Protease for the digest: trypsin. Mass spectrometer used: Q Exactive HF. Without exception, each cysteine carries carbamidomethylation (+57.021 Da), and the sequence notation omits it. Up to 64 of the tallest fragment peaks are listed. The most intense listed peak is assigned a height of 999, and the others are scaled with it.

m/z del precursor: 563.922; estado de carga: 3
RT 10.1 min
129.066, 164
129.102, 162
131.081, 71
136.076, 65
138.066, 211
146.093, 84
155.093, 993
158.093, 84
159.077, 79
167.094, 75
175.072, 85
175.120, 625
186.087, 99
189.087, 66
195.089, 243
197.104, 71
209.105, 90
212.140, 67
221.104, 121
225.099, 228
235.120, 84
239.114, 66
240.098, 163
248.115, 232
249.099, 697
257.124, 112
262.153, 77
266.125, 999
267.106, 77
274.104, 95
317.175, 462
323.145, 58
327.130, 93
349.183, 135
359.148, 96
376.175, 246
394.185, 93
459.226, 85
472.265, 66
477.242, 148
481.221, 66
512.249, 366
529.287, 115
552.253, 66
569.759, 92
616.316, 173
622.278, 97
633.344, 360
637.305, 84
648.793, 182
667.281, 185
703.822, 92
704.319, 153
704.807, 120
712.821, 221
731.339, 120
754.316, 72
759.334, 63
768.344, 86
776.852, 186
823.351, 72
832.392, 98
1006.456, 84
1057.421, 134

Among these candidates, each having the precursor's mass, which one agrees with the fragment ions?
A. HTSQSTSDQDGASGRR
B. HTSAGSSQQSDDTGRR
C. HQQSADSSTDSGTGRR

HQQSADSSTDSGTGRR, choice C. Matched b and y fragment ions: 4 for A, 3 for B and 15 for C.

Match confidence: 99%
What each peak is:
175.12  y1
633.34  y6
317.18  y6++
512.25  y10++
569.76  y11++
648.79  y13++
712.82  y14++
776.85  y15++
266.13  b2
394.19  b3
481.22  b4
552.25  b5
667.28  b6
754.32  b7
1057.42  b10
158.09  y1-NH3
472.27  y4-NH3
529.29  y5-NH3
616.32  y6-NH3
731.34  y7-NH3
832.39  y8-NH3
1006.46  y10-NH3
703.82  y14-H2O++
768.34  y15-NH3++
248.12  b2-H2O
249.10  b2-NH3
376.18  b3-H2O
131.08  int(SA-CO)
159.08  int(SA)
175.07  int(SS)
189.09  int(ST)
257.12  int(QQ)
274.10  int(SAD)
704.32  y14-H2O++ isotope